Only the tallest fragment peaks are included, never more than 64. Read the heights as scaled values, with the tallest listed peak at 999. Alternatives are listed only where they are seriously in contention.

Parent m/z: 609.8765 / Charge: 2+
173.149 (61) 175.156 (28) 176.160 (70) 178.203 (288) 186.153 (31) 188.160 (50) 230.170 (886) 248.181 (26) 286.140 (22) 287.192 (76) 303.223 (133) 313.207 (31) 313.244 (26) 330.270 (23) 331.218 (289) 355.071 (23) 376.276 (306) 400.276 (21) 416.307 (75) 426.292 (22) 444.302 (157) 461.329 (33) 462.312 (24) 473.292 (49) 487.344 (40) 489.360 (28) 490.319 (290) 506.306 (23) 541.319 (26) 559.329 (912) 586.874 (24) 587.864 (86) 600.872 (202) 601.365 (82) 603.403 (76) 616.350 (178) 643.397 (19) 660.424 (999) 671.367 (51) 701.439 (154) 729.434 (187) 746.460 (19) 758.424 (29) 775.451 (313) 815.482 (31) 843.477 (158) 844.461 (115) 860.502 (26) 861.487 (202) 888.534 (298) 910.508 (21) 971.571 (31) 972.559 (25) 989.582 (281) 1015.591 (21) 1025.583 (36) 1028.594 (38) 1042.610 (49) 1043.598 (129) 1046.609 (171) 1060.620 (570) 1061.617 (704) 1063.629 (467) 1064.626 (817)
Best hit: (+229.16)-TLDGLNK(+229.16)
Confidence: 0.99
Monoisotopic mass: 1217.7385 Da | Matched intensity: 55% | Cleavages seen: 6 of 6 | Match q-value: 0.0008 | Precursor neutral mass: 1217.738 Da
Annotation: 230.17 -> cleaved tag, 286.14 -> int. LDG, 303.22 -> a1, 331.22 -> b1, 376.28 -> y1, 416.31 -> a2, 426.29 -> b2-H2O, 444.30 -> b2, 473.29 -> y2-NH3, 490.32 -> y2, 541.32 -> b3-H2O, 559.33 -> b3, 600.87 -> precursor-H2O++, 601.37 -> precursor-NH3++, 603.40 -> y3, 616.35 -> b4, 643.40 -> y4-NH3, 660.42 -> y4, 701.44 -> a5, 729.43 -> b5, 758.42 -> y5-NH3, 775.45 -> y5, 815.48 -> a6, 843.48 -> b6, 888.53 -> y6

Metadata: Material from Mus musculus was analysed. Recorded for this sample: run type: fraction series; material: liver; genotype: Hlcs floxed; time: 24 h fasted; tmt mix: eGFP-injected control and iCre-injected Hlcs liver knockout; fraction: 7. Cleaved with trypsin. For these measurements the instrument was Orbitrap Fusion Lumos and fragmentation was done by HCD.